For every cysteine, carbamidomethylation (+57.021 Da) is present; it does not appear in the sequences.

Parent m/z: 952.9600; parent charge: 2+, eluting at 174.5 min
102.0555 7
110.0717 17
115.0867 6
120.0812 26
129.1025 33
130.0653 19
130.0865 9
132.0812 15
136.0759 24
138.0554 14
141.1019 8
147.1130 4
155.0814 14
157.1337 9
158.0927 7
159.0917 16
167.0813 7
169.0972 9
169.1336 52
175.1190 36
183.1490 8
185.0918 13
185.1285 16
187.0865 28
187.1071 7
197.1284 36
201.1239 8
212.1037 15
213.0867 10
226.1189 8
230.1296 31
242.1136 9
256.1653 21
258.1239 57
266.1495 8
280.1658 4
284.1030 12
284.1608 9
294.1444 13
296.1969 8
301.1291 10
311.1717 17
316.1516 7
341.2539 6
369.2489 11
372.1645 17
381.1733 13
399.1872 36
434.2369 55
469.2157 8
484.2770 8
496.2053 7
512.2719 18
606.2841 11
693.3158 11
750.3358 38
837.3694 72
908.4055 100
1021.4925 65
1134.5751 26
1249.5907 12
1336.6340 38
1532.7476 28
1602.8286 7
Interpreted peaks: y1 +R = 175.1190, y4 +STA = 434.2369, y6 +GD = 606.2841, y7 +S = 693.3158, y8 +G = 750.3358, y9 +S = 837.3694, y10 +A = 908.4055, y11 +L = 1021.4925, y12 +L = 1134.5751, y13 +D = 1249.5907, y14 +S = 1336.6340, y16 +PV = 1532.7476, b2 +AW = 258.1239, b3 +N = 372.1645, b4 +P = 469.2157, y1-NH3 = 158.0927, a2 = 230.1296, int(LA-CO) = 157.1337, int(VS-H2O) = 169.0972, int(PV-CO) = 169.1336, int(LA) = 185.1285, int(VS) = 187.1071, int(PV) = 197.1284, int(NP) = 212.1037, int(PVS-H2O) = 266.1495, int(PVS) = 284.1608, int(WN) = 301.1291, int(NPV) = 311.1717, int(SDL) = 316.1516, int(PVSD) = 399.1872, int(PVSDL) = 512.2719, Imm-W = 159.0917
Plausible peptides:
  AWNPVSDLLASGSGDSTAR at M+1 | highly likely, 90%
Modified residues: none | Intensity explained: 69% | Measured neutral mass: 1903.905 Da (M+1 peak) | Order not fixed by the main ion series: A1-W2, G14-D15, S16-A18

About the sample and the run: The material is from Homo sapiens. Sample details: material: peripheral blood mononuclear cells; treatment: untreated control; extract: nuclear proteins; method: Q Exactive LC-MS/MS. Fragmentation was done with HCD.